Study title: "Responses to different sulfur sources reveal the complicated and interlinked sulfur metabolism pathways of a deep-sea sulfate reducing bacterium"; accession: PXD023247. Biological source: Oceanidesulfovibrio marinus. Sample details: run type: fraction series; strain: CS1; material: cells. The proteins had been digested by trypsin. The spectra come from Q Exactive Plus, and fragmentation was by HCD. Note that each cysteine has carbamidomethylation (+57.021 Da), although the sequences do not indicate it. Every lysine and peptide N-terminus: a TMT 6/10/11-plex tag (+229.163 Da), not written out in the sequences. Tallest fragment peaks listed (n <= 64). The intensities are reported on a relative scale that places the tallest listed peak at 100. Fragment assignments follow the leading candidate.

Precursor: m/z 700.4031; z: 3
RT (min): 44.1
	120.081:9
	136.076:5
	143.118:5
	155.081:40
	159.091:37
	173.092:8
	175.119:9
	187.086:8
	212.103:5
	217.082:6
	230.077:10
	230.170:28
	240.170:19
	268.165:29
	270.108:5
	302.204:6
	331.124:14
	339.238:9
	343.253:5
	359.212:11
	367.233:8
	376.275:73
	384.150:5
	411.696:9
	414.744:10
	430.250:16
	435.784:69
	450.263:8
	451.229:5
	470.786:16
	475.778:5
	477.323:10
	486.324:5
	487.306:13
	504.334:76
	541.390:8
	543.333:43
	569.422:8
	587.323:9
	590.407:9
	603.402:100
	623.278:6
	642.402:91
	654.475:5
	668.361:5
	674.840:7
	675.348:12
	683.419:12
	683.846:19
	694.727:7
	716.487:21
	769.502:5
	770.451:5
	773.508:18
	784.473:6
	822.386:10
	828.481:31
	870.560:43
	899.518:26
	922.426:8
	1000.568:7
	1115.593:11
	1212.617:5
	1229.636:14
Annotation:
376.275 y1+ +K
504.334 y2+ +Q
603.402 y3+ +V
302.204 y3++
716.487 y4+ +I
773.508 y5+ +G
870.560 y6+ +P
435.784 y6++
359.212 b1+ +E
430.250 b2+ +A
543.333 b3+ +I
642.402 b4+ +V
828.481 b5+ +W
899.518 b6+ +A
1000.568 b7+ +T
1115.593 b8+ +N(deam)
1229.636 b9+ +N
486.324 y2-H2O+
487.306 y2-NH3+
1212.617 b9-NH3+
694.727 precursor-NH3+++
155.081 int(PG)
173.092 int(AT)
212.103 int(NP)
217.082 int(TN(deam))
230.077 int(N(deam)N)
268.165 int(PGI)
331.124 int(TN(deam)N)
367.233 int(PGIV)
384.150 int(N(deam)NPG)
159.091 immonium W
230.170 tag ion
Interpretation: EAIVWATN(deam)NPGIVQK
Assignment confidence: 0.80
Lower-ranked matches: EAIVWATNN(deam)PGIVQK [0.20]
Positional isomers that this scan does not fully resolve.
From protein: ABC transporter substrate-binding protein (DQK91_19555, A0A6P1ZEQ2) | Position in protein: 292-306